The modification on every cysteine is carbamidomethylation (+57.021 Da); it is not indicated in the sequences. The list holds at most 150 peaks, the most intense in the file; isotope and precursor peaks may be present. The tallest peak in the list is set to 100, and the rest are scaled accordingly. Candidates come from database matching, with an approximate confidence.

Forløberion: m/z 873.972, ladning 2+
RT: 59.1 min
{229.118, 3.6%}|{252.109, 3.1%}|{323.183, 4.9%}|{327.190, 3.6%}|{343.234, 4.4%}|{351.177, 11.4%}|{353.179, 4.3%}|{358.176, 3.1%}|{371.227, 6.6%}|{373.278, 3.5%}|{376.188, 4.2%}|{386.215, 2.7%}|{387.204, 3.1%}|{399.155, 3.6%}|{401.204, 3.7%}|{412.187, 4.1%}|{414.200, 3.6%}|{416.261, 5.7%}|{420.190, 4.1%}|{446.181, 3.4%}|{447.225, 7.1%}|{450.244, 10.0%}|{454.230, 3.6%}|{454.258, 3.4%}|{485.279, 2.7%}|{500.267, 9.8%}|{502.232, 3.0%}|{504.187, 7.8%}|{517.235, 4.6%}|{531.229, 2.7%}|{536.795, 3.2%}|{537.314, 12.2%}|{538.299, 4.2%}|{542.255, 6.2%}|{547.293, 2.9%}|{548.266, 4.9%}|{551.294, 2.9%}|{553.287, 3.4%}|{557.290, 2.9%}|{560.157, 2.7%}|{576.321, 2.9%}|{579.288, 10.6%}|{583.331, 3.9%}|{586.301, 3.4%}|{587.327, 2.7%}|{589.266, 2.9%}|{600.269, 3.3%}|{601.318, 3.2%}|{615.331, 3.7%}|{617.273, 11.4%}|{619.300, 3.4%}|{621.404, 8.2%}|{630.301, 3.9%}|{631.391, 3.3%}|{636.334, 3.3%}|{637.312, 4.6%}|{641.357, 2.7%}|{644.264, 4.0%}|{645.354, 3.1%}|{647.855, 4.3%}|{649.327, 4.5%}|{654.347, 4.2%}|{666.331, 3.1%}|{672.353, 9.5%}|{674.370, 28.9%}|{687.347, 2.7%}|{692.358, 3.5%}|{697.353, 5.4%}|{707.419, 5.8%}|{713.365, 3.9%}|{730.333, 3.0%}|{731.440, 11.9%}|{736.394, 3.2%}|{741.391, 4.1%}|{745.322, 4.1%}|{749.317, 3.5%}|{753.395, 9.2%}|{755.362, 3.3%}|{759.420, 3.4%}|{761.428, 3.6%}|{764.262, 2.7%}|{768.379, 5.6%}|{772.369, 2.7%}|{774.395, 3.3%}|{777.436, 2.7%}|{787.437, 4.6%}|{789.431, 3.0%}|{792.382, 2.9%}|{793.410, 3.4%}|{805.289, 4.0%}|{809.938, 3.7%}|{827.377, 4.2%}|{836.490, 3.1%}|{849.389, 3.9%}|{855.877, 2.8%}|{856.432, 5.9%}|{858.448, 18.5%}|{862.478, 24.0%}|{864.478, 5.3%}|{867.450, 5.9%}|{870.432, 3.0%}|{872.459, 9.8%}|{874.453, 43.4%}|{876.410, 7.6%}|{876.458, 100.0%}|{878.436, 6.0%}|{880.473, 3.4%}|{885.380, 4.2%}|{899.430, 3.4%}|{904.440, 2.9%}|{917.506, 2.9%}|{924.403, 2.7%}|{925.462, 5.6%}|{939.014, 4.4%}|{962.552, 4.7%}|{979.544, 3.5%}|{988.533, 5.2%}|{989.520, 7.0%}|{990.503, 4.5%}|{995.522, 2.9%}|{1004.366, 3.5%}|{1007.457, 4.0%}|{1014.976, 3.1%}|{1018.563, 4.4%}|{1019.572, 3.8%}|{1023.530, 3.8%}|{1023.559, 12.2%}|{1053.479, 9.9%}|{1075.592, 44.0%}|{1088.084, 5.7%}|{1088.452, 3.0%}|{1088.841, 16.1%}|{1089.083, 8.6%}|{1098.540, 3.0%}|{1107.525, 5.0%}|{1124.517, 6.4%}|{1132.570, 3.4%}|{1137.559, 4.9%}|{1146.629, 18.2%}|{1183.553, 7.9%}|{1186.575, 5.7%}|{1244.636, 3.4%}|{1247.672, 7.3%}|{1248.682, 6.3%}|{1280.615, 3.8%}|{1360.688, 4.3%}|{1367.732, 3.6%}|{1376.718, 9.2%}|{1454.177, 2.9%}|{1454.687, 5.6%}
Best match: SLGLETAGGVMTTLIQR [almost certain]
Modified residues: none; Calculated mass: 1745.9346 Da; Share of listed intensity explained: 21%; Cleavages seen: 8 of 16; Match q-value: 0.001; Organism: Arabidopsis thaliana; Order taken from the database: S1-L4, G9-V10, T12-L14, I15-R17
Annotated peaks: 343.234: a4 | 371.227: b4 | 401.204: int(GLET) | 416.261: y3 | 447.225: int(MTTL) | 500.267: b5 | 538.299: y10++ | 601.318: b6 | 615.331: y12-H2O++ | 654.347: b7-H2O | 672.353: b7 | 731.440: y6 | 736.394: y14-H2O++ | 768.379: b9-H2O | 862.478: y7 | 867.450: b10-H2O | 1018.563: y9 | 1019.572: y9 isotope | 1075.592: y10 | 1146.629: y11 | 1247.672: y12 | 1248.682: y12 isotope | 1376.718: y13

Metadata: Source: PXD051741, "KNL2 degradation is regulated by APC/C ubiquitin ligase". Biological source: Arabidopsis thaliana. The sample: extract: IgG bead affinity purification, in-gel tryptic digest. The sample was digested using trypsin. These spectra were measured on maXis.